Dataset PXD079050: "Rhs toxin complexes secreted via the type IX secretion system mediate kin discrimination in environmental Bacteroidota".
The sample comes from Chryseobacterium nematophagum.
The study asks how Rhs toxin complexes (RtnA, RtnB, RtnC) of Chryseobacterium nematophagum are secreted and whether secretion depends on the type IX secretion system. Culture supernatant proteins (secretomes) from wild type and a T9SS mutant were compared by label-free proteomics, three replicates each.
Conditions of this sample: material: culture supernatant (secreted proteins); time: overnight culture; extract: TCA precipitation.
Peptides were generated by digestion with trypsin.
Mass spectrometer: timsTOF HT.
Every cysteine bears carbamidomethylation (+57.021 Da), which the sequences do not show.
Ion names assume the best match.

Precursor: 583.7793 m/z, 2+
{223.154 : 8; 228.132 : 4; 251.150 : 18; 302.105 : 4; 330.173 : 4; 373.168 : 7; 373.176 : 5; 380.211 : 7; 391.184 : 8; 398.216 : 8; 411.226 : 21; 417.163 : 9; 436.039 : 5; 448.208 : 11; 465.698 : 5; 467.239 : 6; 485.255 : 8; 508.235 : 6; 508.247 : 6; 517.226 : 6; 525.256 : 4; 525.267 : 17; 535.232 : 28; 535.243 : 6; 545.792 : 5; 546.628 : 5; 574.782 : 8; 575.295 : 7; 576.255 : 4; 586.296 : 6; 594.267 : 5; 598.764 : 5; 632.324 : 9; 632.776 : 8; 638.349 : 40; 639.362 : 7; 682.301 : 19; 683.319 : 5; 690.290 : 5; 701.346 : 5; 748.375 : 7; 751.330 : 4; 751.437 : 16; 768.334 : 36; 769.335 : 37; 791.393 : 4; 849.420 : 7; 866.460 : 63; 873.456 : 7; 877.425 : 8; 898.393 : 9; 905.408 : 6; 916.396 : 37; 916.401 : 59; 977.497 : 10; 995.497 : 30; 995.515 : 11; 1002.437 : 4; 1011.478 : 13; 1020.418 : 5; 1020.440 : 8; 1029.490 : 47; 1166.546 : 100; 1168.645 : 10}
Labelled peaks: 391.184 y3 | 448.208 y4 | 535.232 y5 | 682.301 y6 | 769.335 y7 | 916.401 y8 | 1029.490 y9 | 251.150 b2 | 398.216 b3 | 485.255 b4 | 632.324 b5 | 905.408 b8 | 1020.440 b9 | 373.168 y3-H2O | 517.226 y5-H2O | 751.330 y7-H2O | 898.393 y8-H2O | 1011.478 y9-H2O | 380.211 b3-H2O | 467.239 b4-H2O | 701.346 b6-H2O | 1002.437 b9-H2O | 223.154 a2 | 574.782 precursor-H2O++ | 1166.546 precursor
Ranked matches:
1. HLFSFSGEDK (confident)
PTMs: none
Formula: C53H75N13O17
Theoretical neutral mass: 1165.5404 Da
Matched intensity: 50%
Bond coverage: 9 of 9
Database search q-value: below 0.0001
Precursor neutral mass: 1165.544 Da
Stretches of unproven order: none